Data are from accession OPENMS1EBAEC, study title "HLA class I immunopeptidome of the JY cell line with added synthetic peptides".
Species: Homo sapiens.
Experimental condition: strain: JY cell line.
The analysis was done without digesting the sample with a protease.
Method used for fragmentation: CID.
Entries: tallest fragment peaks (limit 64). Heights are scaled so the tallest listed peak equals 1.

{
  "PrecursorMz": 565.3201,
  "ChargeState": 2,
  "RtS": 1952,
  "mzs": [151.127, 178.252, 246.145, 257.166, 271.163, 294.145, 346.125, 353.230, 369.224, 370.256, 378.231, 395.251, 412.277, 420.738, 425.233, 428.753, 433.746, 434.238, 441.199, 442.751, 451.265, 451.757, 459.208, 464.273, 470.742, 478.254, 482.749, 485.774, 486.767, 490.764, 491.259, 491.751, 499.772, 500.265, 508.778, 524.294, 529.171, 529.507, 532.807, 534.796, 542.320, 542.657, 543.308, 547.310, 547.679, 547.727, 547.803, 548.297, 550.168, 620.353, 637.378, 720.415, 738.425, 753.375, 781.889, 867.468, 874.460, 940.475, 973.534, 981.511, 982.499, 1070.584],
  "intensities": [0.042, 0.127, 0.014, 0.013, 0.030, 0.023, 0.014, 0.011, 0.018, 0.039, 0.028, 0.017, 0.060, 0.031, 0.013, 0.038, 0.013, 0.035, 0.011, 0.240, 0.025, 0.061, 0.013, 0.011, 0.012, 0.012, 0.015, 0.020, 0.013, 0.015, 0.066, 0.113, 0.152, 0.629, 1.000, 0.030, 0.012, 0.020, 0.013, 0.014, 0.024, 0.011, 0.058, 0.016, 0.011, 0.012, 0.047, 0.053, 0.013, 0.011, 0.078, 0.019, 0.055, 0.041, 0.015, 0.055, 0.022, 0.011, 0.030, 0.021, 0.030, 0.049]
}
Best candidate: RVREITENL
ID confidence: firm, 99%
Modifications: none
Elemental formula: C47H84N16O16
Monoisotopic mass: 1128.6251 Da
Intensity explained: 26%
Protein: Plastin-2 (LCP1, P13796)
Position in protein: 49-57
Neutral mass: 1128.626 Da
Residues the ladder does not order: I5-T6
Ion assignments: y2 = 246.145, b4++ = 271.163, b6-H2O++ = 369.224, b6++ = 378.231, b3-NH3 = 395.251, b3 = 412.277, b7-H2O++ = 433.746, b7-NH3++ = 434.238, b7++ = 442.751, y4-NH3 = 459.208, b8-H2O++ = 490.764, b8-NH3++ = 491.259, b8++ = 499.772, b4-NH3 = 524.294, b5-NH3 = 637.378, b6-NH3 = 738.425, b7-NH3 = 867.468, y7 = 874.460, y8 = 973.534, b8-NH3 = 981.511